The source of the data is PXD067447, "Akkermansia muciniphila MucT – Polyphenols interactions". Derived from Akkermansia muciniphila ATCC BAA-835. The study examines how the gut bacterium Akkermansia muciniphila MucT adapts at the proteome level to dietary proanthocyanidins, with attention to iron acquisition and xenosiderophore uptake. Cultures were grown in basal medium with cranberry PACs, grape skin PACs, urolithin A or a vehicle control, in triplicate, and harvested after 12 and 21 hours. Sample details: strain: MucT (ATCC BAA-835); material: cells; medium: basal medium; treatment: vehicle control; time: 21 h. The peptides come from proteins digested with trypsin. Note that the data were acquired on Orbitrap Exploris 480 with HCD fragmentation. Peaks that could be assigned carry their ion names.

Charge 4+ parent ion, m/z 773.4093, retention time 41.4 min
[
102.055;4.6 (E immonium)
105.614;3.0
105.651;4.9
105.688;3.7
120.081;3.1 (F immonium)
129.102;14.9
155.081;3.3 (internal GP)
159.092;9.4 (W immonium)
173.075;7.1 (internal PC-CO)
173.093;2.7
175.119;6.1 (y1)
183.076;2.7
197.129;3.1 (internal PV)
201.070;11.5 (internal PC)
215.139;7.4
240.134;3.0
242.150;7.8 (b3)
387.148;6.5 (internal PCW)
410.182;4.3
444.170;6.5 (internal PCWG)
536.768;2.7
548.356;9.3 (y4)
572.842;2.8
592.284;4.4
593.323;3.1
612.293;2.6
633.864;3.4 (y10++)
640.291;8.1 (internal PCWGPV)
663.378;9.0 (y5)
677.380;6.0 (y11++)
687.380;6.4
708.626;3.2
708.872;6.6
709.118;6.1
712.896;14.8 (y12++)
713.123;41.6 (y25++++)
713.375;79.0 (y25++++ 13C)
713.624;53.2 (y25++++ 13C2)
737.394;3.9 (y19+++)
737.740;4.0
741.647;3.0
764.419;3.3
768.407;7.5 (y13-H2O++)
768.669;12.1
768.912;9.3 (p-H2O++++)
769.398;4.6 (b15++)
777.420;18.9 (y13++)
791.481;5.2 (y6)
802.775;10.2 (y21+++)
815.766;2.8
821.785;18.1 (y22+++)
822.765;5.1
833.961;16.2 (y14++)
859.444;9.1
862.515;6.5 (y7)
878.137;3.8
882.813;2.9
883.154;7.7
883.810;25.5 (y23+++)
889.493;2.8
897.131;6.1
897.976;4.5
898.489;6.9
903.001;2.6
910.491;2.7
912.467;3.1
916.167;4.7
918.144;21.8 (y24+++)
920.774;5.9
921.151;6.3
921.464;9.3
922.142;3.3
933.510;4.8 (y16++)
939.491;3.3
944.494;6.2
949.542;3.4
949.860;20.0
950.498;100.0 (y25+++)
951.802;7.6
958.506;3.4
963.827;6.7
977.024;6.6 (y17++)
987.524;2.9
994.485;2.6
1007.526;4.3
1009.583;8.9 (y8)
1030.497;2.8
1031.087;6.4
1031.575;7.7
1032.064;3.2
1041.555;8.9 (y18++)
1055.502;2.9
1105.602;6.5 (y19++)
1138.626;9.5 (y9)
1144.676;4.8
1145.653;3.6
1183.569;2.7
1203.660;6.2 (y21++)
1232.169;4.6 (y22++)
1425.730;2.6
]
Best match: AGIPCWGPVKESAQLEASKEFAKDFLLR
Confidence in the match: 0.99
Mods: none | Elemental formula: C141H220N36O40S | Calculated mass: 3089.6008 Da | Matched intensity: 67% | Measured neutral mass: 3089.608 Da | Residues whose order the peaks leave open: A1-I3, P8-V9, A13-Q14, F25-L27